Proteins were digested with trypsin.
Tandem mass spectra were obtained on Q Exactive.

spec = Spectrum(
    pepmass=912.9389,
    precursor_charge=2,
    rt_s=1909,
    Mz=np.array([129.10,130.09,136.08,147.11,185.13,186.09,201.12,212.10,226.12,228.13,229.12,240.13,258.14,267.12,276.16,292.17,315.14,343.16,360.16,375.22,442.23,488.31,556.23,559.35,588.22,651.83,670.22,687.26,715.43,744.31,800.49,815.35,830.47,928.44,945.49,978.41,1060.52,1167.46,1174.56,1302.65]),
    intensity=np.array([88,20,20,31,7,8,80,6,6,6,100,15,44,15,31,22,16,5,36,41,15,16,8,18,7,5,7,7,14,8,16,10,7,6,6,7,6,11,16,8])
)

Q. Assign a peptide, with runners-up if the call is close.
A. {"DIMYKNDDDGVAIVEK": "near certain, 99%"}

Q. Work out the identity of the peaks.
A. 147.11 -> y1; 276.16 -> y2; 375.22 -> y3; 488.31 -> y4; 559.35 -> y5; 715.43 -> y7; 830.47 -> y8; 945.49 -> y9; 1060.52 -> y10; 1174.56 -> y11; 1302.65 -> y12; 651.83 -> y12^2; 229.12 -> b2; 360.16 -> b3; 1167.46 -> b10; 129.10 -> y1-H2O; 130.09 -> y1-NH3; 258.14 -> y2-H2O; 201.12 -> a2; 185.13 -> internal AI; 228.13 -> internal GVA; 292.17 -> internal YK; 343.16 -> internal DGVA; 136.08 -> Imm-Y

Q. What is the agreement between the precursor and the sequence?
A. A theoretical m/z of 912.9378 puts the error at +1.2 ppm.

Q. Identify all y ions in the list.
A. y1, y2, y3, y4, y5, y7, y8, y9, y10, y11 and y12.

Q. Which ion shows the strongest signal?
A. The peak at m/z 229.12 is b2: the first 2 residues (DI), charge 1+.